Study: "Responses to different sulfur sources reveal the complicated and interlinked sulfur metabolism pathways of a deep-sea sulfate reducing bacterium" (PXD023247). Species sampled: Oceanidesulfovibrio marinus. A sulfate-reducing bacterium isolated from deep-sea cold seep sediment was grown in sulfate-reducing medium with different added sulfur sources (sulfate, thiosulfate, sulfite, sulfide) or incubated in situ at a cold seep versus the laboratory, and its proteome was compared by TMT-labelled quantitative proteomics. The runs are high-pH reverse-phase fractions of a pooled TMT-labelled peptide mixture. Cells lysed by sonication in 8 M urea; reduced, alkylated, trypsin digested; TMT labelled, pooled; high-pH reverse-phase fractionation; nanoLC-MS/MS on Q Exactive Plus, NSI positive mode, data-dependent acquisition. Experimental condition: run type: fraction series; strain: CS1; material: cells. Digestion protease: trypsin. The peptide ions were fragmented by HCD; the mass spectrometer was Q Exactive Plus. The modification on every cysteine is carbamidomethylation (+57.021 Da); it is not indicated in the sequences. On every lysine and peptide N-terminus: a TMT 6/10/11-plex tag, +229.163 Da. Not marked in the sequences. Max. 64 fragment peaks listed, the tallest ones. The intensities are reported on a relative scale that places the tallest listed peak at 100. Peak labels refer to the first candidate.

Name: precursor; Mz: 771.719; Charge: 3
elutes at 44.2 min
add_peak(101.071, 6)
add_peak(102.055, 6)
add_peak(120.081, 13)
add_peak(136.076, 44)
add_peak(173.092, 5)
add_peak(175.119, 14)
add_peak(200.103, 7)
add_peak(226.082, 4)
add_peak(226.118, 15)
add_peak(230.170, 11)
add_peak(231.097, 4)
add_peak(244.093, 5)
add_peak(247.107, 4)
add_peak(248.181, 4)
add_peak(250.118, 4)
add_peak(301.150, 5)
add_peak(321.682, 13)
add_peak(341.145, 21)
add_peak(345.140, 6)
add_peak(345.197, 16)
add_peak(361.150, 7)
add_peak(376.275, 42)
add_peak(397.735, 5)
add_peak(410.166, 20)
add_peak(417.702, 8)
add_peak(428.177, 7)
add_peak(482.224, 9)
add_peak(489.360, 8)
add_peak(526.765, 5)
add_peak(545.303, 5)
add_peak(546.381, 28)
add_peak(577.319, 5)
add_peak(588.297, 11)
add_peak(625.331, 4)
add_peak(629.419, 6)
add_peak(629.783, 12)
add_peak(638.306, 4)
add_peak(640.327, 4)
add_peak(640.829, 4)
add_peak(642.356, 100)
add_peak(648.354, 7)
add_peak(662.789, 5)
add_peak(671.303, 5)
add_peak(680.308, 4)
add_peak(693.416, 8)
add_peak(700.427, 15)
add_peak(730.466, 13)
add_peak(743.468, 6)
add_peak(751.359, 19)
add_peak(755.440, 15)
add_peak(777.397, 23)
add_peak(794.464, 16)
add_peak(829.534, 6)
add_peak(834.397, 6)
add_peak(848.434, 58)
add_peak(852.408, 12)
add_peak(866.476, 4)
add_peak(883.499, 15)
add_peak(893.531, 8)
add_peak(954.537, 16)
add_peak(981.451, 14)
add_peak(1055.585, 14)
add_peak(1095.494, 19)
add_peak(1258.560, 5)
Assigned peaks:
y1 +R: 175.119
y5: 545.303
y6 +P: 642.356
y6 2+: 321.682
y7 +I: 755.440
y8 +Q: 883.499
y9 +A: 954.537
y10 +T: 1055.585
b1 +N(deam): 345.197
b3 +GW: 588.297
b4 +Y: 751.359
b5 +T: 852.408
b6 +E: 981.451
b7 +N: 1095.494
b8 +Y: 1258.560
y6-NH3: 625.331
y8-NH3: 866.476
b5-H2O: 834.397
internal TA: 173.092
internal AQ: 200.103
internal EN-H2O: 226.082
internal PGA: 226.118
internal TE: 231.097
internal EN: 244.093
internal TAQ: 301.150
internal TEN: 345.140
imm. Q: 101.071
imm. E: 102.055
imm. Y: 136.076
cleaved tag: 230.170
Rank 1: N(deam)GWYTENYTAQIPGALER
Reliability: firm
Modified residues: deamidation on N1
Explained intensity: 52%
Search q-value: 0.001